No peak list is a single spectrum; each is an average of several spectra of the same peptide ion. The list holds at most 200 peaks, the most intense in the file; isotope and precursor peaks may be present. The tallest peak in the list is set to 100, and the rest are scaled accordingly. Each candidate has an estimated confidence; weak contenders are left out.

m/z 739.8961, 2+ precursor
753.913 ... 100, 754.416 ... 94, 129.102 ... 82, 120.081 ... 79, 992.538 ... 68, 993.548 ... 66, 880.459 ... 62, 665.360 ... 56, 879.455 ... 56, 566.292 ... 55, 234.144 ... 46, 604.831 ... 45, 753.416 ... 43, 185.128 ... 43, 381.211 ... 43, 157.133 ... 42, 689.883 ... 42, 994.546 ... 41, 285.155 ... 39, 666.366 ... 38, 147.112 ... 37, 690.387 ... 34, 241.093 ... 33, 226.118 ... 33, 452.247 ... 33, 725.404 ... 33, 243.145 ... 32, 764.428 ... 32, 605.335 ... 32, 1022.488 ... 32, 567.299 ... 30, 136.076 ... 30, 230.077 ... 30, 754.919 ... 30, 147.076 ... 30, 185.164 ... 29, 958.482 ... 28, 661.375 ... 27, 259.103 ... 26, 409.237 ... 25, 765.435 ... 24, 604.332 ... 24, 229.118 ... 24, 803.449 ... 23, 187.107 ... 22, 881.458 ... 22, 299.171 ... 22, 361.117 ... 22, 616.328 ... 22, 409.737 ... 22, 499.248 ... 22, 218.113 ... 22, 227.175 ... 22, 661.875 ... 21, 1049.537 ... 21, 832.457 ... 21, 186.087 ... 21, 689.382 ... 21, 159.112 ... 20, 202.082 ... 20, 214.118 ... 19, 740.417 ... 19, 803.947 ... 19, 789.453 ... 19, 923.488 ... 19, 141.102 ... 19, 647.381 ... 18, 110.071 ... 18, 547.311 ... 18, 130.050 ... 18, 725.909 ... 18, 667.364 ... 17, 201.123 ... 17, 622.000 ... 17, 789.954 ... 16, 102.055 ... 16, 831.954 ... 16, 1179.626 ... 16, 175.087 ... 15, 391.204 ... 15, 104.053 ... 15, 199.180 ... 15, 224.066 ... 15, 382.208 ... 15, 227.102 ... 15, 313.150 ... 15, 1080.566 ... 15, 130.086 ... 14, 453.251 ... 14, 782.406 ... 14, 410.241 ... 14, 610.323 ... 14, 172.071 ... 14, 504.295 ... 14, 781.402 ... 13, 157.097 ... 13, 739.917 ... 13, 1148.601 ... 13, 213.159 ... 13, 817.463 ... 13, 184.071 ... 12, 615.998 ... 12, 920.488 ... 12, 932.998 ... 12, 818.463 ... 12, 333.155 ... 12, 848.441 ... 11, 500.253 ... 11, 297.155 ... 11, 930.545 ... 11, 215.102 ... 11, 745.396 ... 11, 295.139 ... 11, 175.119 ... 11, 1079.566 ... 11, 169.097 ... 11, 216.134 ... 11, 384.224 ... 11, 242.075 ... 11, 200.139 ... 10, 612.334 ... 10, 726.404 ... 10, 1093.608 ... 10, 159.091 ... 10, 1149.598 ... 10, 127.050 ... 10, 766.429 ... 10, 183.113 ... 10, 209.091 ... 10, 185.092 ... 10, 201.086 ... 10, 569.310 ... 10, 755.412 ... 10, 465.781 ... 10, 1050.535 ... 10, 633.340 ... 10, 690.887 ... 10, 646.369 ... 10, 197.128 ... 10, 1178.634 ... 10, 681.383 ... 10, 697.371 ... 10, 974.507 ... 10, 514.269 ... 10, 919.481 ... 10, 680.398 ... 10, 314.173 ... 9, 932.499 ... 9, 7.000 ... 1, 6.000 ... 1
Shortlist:
- GVGSSVLDVVNAFSK	very strong
Modified residues: none
Molecular formula: C65H107N17O22
Explained intensity: 33%
Cleavages seen: 12 of 14
Stretches of unproven order: G1-V2, S5-V6
Identified fragments: [(147.112, "y1"), (234.144, "y2"), (381.211, "y3"), (452.247, "y4"), (566.292, "y5"), (665.360, "y6"), (764.428, "y7"), (879.455, "y8"), (992.538, "y9"), (1178.634, "y11"), (633.340, "y12²⁺"), (157.097, "b2"), (214.118, "b3"), (130.086, "y1-NH3"), (216.134, "y2-H2O"), (1080.566, "b12-H2O"), (129.102, "a2"), (285.155, "int VNA"), (314.173, "int DVV"), (333.155, "int NAF"), (384.224, "int VVNA"), (120.081, "immonium F"), (382.208, "y3 13C"), (453.251, "y4 13C"), (567.299, "y5 13C"), (666.366, "y6 13C"), (667.364, "y6 13C2"), (765.435, "y7 13C"), (766.429, "y7 13C2"), (880.459, "y8 13C"), (881.458, "y8 13C2"), (993.548, "y9 13C"), (994.546, "y9 13C2")]

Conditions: Organism(s): Escherichia coli. Tandem mass spectra were obtained by HCD.